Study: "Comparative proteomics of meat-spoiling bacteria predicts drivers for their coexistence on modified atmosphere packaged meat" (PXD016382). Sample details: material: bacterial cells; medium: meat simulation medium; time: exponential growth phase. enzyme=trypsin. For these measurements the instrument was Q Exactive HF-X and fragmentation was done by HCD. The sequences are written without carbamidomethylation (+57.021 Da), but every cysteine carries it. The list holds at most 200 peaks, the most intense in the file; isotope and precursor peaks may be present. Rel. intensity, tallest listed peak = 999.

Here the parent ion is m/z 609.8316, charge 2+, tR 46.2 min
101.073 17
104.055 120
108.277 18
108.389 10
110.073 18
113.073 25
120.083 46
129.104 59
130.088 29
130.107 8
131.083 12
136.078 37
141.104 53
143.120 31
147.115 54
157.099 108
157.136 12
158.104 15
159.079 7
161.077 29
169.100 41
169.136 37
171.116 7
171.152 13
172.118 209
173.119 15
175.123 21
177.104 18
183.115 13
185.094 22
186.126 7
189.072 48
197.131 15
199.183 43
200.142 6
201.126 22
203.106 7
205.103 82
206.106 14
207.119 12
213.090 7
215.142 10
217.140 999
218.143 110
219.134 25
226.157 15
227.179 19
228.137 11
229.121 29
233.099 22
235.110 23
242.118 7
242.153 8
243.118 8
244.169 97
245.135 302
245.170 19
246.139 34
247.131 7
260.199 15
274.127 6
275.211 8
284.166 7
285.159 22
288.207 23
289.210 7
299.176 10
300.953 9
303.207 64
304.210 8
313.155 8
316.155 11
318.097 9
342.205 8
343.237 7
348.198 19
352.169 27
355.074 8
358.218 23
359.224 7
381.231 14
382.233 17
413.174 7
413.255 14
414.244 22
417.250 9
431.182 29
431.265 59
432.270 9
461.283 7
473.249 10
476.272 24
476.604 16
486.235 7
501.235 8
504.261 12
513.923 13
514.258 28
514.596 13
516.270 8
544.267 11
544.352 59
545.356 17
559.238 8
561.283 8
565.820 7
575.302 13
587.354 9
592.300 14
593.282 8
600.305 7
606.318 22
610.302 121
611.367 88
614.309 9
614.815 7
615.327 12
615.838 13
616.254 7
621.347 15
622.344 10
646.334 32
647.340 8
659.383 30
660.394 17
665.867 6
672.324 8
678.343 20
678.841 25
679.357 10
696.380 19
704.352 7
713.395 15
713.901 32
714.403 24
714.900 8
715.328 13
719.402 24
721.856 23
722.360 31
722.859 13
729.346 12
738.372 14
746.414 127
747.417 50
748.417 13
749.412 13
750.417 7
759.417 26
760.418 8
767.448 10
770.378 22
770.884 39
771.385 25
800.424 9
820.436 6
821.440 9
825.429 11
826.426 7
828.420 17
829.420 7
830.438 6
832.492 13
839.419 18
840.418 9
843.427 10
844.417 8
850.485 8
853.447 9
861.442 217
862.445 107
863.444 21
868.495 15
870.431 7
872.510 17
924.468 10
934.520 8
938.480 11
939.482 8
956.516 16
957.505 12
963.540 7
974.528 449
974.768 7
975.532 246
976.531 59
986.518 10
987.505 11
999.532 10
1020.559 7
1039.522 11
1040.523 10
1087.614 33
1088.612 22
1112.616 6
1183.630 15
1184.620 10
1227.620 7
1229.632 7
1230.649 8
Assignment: MILDSDIQGVK
Probability correct: 99%
PTMs: none | Molecular formula: C52H91N13O18S | Mass error: +13.2 ppm | Explained intensity: 59% | Bonds covered: 9 of 10 | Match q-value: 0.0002
Fragment matches:
imm Q: 101.073
imm M: 104.055
y1-H2O: 129.104
y1-NH3: 130.088
y1-H2O isotope: 130.107
y1: 147.115
internal GV: 157.099
internal GV isotope: 158.104
internal IL-CO: 199.183
internal LD-CO: 201.126
a2: 217.140
a2 isotope: 218.143
internal IL: 227.179
internal LD: 229.121
internal IQ: 242.153
b2: 245.135
b2 isotope: 246.139
internal QGV: 285.159
internal IQG: 299.176
y3: 303.207
y3 isotope: 304.210
internal LDS: 316.155
internal DSD: 318.097
internal ILD: 342.205
b3: 358.218
b3 isotope: 359.224
y4-H2O: 413.255
y4-NH3: 414.244
internal LDSD: 431.182
y4: 431.265
y4 isotope: 432.270
b4: 473.249
y5: 544.352
y5 isotope: 545.356
y6: 659.383
y7: 746.414
y7 isotope: 747.417
y7 2nd isotope: 748.417
b7-H2O: 770.378
y8-H2O: 843.427
y8-NH3: 844.417
y8: 861.442
y8 isotope: 862.445
y8 2nd isotope: 863.444
y9-H2O: 956.516
y9-NH3: 957.505
y9: 974.528
y9 isotope: 975.532
y9 2nd isotope: 976.531
y10: 1087.614
y10 isotope: 1088.612